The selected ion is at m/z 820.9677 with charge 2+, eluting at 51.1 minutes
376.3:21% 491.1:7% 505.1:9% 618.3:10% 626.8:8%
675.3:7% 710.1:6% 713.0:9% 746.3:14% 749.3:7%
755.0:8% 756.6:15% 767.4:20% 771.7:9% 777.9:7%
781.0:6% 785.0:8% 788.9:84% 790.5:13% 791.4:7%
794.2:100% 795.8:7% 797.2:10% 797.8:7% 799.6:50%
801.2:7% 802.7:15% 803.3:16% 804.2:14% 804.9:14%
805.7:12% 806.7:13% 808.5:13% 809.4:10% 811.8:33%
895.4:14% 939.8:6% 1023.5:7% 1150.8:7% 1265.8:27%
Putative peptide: [+229.1629]-STSIQSFK[+42.0106]DK[+229.1629]
Match probability: 99%
Modifications: a TMT 6/10/11-plex tag on the N-terminus, acetylation on K8 and a TMT 6/10/11-plex tag on K10 | Share of listed intensity explained: 25% | Bond coverage: 6 of 9 | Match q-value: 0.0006 | Source protein: Plastin-3 (PLS3, P13797) | Taxon: Homo sapiens | Order taken from the database: S1-S3, F7-K8
Explained peaks:
376.3:21%(y1) 491.1:7%(y2) 505.1:9%(b3) 618.3:10%(b4) 626.8:8%(?)
675.3:7%(?) 710.1:6%(?) 713.0:9%(?) 746.3:14%(b5) 749.3:7%(?)
755.0:8%(?) 756.6:15%(?) 767.4:20%(?) 771.7:9%(?) 777.9:7%(?)
781.0:6%(?) 785.0:8%(?) 788.9:84%(?) 790.5:13%(y4-H2O) 791.4:7%(?)
794.2:100%(?) 795.8:7%(?) 797.2:10%(?) 797.8:7%(?) 799.6:50%(?)
801.2:7%(?) 802.7:15%(?) 803.3:16%(?) 804.2:14%(?) 804.9:14%(?)
805.7:12%(?) 806.7:13%(?) 808.5:13%(y4) 809.4:10%(?) 811.8:33%(precursor-H2O^2)
895.4:14%(y5) 939.8:6%(?) 1023.5:7%(y6) 1150.8:7%(?) 1265.8:27%(b9)

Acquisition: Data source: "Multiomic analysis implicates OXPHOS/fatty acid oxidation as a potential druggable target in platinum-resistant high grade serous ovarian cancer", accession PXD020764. Sample from Homo sapiens. Cell lysates digested, acetyl-lysine peptides enriched with an antibody, TMT-10plex labelled with a pooled bridge channel, analysed by LC-MS/MS on an Orbitrap Fusion. The sample: material: cells; health: high grade serous ovarian cancer; extract: acetyl-lysine peptide enrichment (acetylome); multiplexed conditions: cell line pairs (platinum-sensitive and resistant), carboplatin 8 h, 24 h or vehicle, plus bridge channel. Enzymatic digestion was performed using trypsin. Spectra from Orbitrap Fusion, fragmentation method CID. Fragment masses are of low resolution, good to about 0.5 m/z.